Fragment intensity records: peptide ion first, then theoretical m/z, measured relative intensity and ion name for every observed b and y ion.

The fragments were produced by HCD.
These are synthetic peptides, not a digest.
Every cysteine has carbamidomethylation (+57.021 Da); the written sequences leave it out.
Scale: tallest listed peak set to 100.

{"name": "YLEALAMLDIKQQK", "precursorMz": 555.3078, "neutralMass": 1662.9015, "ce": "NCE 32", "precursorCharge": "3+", "mz": [147.113,275.171,277.155,322.708,403.230,502.284,531.325,537.802,594.344,629.863,644.409,694.384,750.926,759.436,872.520,1003.560,1074.598,1187.682], "intensity": [100,21,84,18,21,37,39,53,49,39,38,99,20,69,82,89,90,16], "label": ["y1","y2","b2","y5 2+","y3","y8 2+","y4","y9 2+","y10 2+","y11 2+","y5","y12 2+","y13 2+","y6","y7","y8","y9","y10"]}

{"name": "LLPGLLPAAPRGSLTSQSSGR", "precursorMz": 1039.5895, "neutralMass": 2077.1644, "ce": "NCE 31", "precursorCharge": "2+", "mz": [175.119,227.175,232.140,319.172,381.250,406.204,494.334,534.263,607.418,616.821,621.295,652.339,722.343,736.384,792.926,835.427,922.459,926.505,979.480,983.047,1099.699,1232.634,1471.761,1904.060], "intensity": [31,12,5,4,60,7,35,4,21,11,8,8,5,32,11,3,5,100,14,9,5,4,10,6], "label": ["y1","b2","y2","y3","b4","y4","b5","y5","b6","y12 2+","y6","y13 2+","y7","y15 2+","y16 2+","y8","y9","y19 2+","y10","y20 2+","b11","y12","y15","b20"]}

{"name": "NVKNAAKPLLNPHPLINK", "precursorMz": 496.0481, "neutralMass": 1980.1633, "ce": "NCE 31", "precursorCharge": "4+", "mz": [131.081,147.113,214.119,244.166,261.156,292.692,342.214,361.221,374.240,388.568,409.748,412.243,419.256,461.954,466.605,466.769,487.324,523.311,525.327,536.651,547.326,574.346,579.853,582.348,584.377,590.025,598.331,612.360,623.047,628.380,630.875,692.427,699.404,721.436,726.426,804.473,818.488,820.486,932.531,1045.615], "intensity": [1,23,14,3,25,31,2,5,14,2,18,3,57,3,12,5,5,16,5,15,11,12,11,17,100,50,27,6,9,82,10,7,11,5,10,3,22,8,9,5], "label": ["y2 2+","y1","b2","y4 2+","y2","y5 2+","b3","y6 2+","y3","b11 3+","y7 2+","b8 2+","y11 3+","y12 3+","b13 3+","y8 2+","y4","y9 2+","b10 2+","b15 3+","y15 3+","b16 3+","y10 2+","b11 2+","y5","y16 3+","b6","b17 3+","y17 3+","y11 2+","b12 2+","y12 2+","b13 2+","y6","b7","b15 2+","y7","y15 2+","y8","y9"]}

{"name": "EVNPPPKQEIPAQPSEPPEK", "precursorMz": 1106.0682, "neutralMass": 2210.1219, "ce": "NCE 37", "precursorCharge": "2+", "mz": [147.113,229.118,276.155,343.161,373.208,440.214,470.261,537.267,599.304,783.388,886.465,934.991,1019.516,1079.537,1132.600,1428.748,1674.870,1771.922], "intensity": [3,3,3,9,20,2,100,2,3,21,10,9,3,12,4,3,3,3], "label": ["y1","b2","y2","b3","y3","b4","y4","b5","y5","y7","y16 2+","y17 2+","b9","y10","b10","b13","y15","y16"]}